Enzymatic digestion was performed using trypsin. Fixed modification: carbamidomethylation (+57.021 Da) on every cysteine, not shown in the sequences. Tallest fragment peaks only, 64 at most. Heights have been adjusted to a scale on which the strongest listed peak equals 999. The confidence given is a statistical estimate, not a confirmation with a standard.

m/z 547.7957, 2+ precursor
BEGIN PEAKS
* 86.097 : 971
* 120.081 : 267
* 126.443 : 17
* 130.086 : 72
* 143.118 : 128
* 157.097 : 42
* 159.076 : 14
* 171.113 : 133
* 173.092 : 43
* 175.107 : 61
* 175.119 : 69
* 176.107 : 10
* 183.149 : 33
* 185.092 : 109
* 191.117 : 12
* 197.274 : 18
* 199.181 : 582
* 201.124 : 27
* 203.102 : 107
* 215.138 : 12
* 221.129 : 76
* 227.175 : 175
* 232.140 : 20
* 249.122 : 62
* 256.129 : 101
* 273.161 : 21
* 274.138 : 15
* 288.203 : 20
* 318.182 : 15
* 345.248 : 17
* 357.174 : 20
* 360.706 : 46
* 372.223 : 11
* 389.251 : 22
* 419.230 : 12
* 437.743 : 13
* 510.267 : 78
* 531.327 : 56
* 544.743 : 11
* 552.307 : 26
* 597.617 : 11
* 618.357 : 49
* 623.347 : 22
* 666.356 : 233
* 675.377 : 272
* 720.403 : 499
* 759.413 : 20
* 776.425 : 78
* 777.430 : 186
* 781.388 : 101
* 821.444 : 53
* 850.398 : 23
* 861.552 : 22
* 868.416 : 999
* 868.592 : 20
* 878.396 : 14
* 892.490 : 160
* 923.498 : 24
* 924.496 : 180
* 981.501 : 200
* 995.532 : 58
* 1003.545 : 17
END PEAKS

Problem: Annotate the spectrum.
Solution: 86.097 = immonium L/I, 175.119 = y1, 199.181 = a2, 201.124 = LS internal, 215.138 = TI internal, 227.175 = b2, 288.203 = y2, 372.223 = y3-NH3, 389.251 = y3, 666.356 = y5, 781.388 = y6, 850.398 = y7-H2O, 868.416 = y7, 981.501 = y8

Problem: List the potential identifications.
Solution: ILSDNYTIR - 99%
Probably mixed in: VAFTGSTVVGR, charge 2, m/z 547.30; its peaks: 171.113 = b2, 232.140 = y2, 318.182 = b3, 419.230 = b4, 531.327 = y5, 618.357 = y6, 675.377 = y7, 776.425 = y8, 923.498 = y9